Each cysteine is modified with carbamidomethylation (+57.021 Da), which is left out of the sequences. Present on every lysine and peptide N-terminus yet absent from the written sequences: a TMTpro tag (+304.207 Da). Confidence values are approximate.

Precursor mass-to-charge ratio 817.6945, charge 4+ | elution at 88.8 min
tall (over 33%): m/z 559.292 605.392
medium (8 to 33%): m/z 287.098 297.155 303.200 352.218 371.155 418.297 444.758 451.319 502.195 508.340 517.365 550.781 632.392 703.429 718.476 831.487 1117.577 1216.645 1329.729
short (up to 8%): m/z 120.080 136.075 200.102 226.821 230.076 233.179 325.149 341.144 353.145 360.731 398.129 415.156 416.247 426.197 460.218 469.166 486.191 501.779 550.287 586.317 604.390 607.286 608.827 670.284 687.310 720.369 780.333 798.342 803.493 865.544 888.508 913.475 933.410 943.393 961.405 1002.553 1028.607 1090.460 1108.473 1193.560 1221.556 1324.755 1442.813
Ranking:
1. IVDAQGNDVLIPGTDMPAQYFLPGK (confidence 99%)
Calculated mass: 3266.7506 Da
Matched intensity: 70%
Cleavages seen: 18 of 24
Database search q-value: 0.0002
Precursor neutral mass: 3266.749 Da
Peaks accounted for:
120.080  immonium F
136.075  immonium Y
200.102  internal AQ
230.076  internal ND
287.098  internal GND
297.155  internal PAQ
303.200  y3++
371.155  internal PGTD
415.156  internal QGND
418.297  b1
451.319  y1
460.218  internal PAQY
502.195  internal PGTDM
508.340  y2
517.365  b2
605.392  y3
607.286  internal PAQYF
632.392  b3
703.429  b4
718.476  y4
720.369  internal PAQYFL
803.493  a5
831.487  b5
865.544  y5
888.508  b6
913.475  y14++
1002.553  b7
1028.607  y6
1117.577  b8
1216.645  b9
1324.755  y9
1329.729  b10
1442.813  b11

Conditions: Protein cleavage by trypsin. Run on Orbitrap Fusion Lumos.